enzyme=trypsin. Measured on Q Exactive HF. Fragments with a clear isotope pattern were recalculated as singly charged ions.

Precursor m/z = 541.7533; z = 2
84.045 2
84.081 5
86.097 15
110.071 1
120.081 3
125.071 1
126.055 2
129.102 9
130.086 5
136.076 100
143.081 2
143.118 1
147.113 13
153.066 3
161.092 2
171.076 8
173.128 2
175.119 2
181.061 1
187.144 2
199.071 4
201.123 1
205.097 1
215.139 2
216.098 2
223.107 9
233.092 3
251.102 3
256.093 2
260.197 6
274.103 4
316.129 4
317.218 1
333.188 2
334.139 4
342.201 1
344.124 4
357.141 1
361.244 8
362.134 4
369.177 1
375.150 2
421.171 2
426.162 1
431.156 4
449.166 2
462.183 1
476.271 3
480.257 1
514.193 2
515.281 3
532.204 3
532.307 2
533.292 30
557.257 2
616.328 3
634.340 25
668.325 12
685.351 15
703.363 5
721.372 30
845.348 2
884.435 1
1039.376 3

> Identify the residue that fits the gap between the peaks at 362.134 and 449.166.
Difference 87.032, in line with serine (S) (residue mass 87.032).

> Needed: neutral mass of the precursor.
It is 1081.492 Da, since (m/z − 1.00728) × 2 gives that value.

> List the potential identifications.
[-17.0265]-QSYSTGDTLK, probability 99%

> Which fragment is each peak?
147.113 [y1], 260.197 [y2], 361.244 [y3], 476.271 [y4], 533.292 [y5], 634.340 [y6], 721.372 [y7], 884.435 [y8], 199.071 [b2], 362.134 [b3], 449.166 [b4], 129.102 [y1-H2O], 130.086 [y1-NH3], 515.281 [y5-H2O], 616.328 [y6-H2O], 703.363 [y7-H2O], 181.061 [b2-H2O], 344.124 [b3-H2O], 431.156 [b4-H2O], 532.204 [b5-H2O], 84.045 [a1], 171.076 [a2], 334.139 [a3], 421.171 [a4], 187.144 [TL-CO internal], 215.139 [TL internal], 223.107 [SY-CO internal], 233.092 [SY-H2O internal], 251.102 [SY internal], 256.093 [TGD-H2O internal], 274.103 [TGD internal], 375.150 [TGDT internal], 84.081 [imm(K-NH3)], 86.097 [imm(L/I)], 136.076 [imm(Y)]

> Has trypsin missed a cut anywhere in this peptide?
The peptide contains none.